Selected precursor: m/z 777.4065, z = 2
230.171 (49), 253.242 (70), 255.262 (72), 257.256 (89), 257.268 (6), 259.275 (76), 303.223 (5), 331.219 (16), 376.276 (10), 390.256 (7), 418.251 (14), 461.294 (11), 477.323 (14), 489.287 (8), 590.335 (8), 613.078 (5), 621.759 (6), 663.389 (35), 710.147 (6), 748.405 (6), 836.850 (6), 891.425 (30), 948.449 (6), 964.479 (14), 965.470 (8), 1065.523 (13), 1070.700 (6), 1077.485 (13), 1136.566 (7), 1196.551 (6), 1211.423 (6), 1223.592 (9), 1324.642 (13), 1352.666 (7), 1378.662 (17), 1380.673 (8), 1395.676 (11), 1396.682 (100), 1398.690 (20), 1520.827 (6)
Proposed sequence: (tmt)-TSATGEDGETK(tmt)
Probability correct: 0.99
Also possible: nothing close
Modifications: a TMT 6/10/11-plex tag on the N-terminus and a TMT 6/10/11-plex tag on K11
Chemical formula: C58[13C]8H110N14[15N]2O26
Monoisotopic mass: 1552.7986 Da
Error: -0.1 ppm
Bond coverage: 8 of 10
Source protein: Leucine-rich repeat-containing protein 16 (MGAL_10B003826, A0A8B6BI20)
Location: 1382-1392
Protein's organism: Mytilus galloprovincialis
Neutral mass: 1552.798 Da
Order taken from the database: G5-D7
Fragment annotation: tag ion 230.171, a1 303.223, b1 331.219, y1 376.276, a2 390.256, b2 418.251, a3 461.294, y2 477.323, b3 489.287, b4 590.335, y4 663.389, b7 891.425, b8 948.449, y7 964.479, y8 1065.523, b9 1077.485, y9 1136.566, y10 1223.592

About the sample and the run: The sample comes from Mytilus galloprovincialis. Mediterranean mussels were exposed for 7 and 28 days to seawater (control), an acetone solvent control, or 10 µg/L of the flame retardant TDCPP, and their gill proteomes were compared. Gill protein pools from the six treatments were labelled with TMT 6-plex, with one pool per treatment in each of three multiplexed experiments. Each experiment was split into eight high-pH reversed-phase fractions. Recorded for this sample: run type: fraction series; material: gills; mixed conditions: control, solvent control (acetone) and TDCPP 10 µg/L at 7 and 28 days; extract: high pH reversed-phase peptide fraction; fraction: fraction 1. Peptides were produced with trypsin as the protease. Spectra were acquired on LTQ Orbitrap Elite.